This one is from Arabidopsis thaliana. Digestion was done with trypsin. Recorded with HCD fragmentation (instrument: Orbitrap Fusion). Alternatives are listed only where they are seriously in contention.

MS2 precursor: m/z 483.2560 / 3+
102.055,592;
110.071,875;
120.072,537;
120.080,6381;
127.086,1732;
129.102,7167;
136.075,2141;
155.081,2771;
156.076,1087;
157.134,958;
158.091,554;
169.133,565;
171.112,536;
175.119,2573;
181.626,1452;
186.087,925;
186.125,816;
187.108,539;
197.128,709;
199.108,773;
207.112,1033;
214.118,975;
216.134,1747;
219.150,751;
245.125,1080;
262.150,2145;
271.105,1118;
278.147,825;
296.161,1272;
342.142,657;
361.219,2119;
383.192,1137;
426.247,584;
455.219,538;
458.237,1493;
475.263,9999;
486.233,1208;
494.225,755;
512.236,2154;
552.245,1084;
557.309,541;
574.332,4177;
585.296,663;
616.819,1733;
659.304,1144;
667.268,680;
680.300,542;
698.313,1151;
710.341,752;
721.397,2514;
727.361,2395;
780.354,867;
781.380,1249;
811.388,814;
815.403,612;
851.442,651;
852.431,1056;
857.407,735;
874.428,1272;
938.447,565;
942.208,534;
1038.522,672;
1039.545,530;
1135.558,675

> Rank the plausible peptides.
SKPPTSEFVNVSR
Match probability: 0.95
Other possibilities: KSPPTSEFVNVSR - 0.05
The order of two neighbouring residues is in doubt.

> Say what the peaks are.
102.055 immonium E, 120.080 immonium F, 158.091 y1-NH3+, 175.119 y1+, 186.125 internal VN-CO, 187.108 internal VS, 199.108 b2-NH3+, 214.118 internal VN, 216.134 b2+, 245.125 y2-NH3+, 262.150 y2+, 296.161 b3-NH3+, 361.219 y3+, 383.192 internal PPTS, 458.237 y4-NH3+, 475.263 y4+, 512.236 internal PPTSE, 557.309 y5-NH3+, 574.332 y5+, 585.296 b11-NH3++, 616.819 y11++, 659.304 internal PPTSEF, 710.341 b7-NH3+, 721.397 y6+, 727.361 b7+, 857.407 b8-NH3+, 874.428 b8+, 1038.522 y9+